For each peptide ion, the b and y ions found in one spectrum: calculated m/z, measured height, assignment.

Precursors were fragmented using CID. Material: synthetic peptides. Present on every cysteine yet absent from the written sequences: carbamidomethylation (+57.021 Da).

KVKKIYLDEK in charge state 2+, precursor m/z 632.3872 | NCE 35
228.171	7	b2
276.155	34	y2
356.266	7	b3
391.182	3	y3
437.300	8	b7++
454.758	1	y7++
484.361	7	b4
494.813	13	b8++
504.266	7	y4
518.805	21	y8++
559.334	22	b9++
568.340	59	y9++
597.445	30	b5
667.330	29	y5
760.508	11	b6
780.414	29	y6
873.592	21	b7
908.509	39	y7
988.619	100	b8
1036.604	32	y8
1117.662	12	b9
1135.672	17	y9

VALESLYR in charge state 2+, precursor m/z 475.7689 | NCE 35
171.113	26	b2
175.119	11	y1
269.653	2	y4++
284.197	16	b3
334.174	4	y5++
338.182	23	y2
390.716	61	y6++
413.239	27	b4
426.235	6	y7++
451.266	18	y3
500.271	11	b5
538.298	48	y4
613.356	18	b6
667.341	43	y5
776.419	6	b7
780.425	100	y6
851.462	17	y7

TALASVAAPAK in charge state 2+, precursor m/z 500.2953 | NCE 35
173.092	25	b2
286.176	34	b3
315.203	48	y3
357.213	32	b4
386.240	100	y4
414.253	35	y9++
444.245	12	b5
457.277	65	y5
543.314	24	b6
556.345	29	y6
614.351	51	b7
643.377	86	y7
685.388	18	b8
714.414	78	y8
827.499	80	y9
853.478	4	b10

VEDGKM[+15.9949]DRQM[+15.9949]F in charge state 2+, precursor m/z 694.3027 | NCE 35
344.145	2	b3
441.180	1	y3
522.734	76	y8++
529.262	11	b5
580.247	100	y9++
597.281	32	y4
611.763	9	b10++
644.768	24	y10++
676.297	61	b6
712.308	11	y5
791.324	15	b7
859.344	20	y6
947.425	5	b8
1044.460	4	y8
1075.484	1	b9
1159.487	4	y9
1288.530	1	y10

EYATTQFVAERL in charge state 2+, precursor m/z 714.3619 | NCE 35
288.203	23	y2
293.113	5	b2
364.150	4	b3
417.246	25	y3
465.198	3	b4
482.267	2	y8++
488.283	100	y4
532.790	5	y9++
566.246	4	b5
568.309	6	y10++
587.351	35	y5
648.815	75	b11++
649.841	4	y11++
694.304	10	b6
734.420	53	y6
841.373	7	b7
862.478	30	y7
940.441	24	b8
963.526	32	y8
1011.478	8	b9
1064.573	23	y9
1135.611	23	y10
1140.521	14	b10

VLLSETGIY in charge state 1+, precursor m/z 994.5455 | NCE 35
453.234	2	y4
542.318	5	b5
582.277	2	y5
643.366	5	b6
669.309	8	y6
700.388	34	b7
782.393	6	y7
813.472	100	b8

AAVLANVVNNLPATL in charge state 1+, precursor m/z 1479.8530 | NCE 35
639.382	2	b7
738.451	3	b8
742.409	2	y7
841.478	2	y8
852.494	2	b9
966.537	8	b10
1079.621	100	b11
1247.711	3	b13
1348.758	11	b14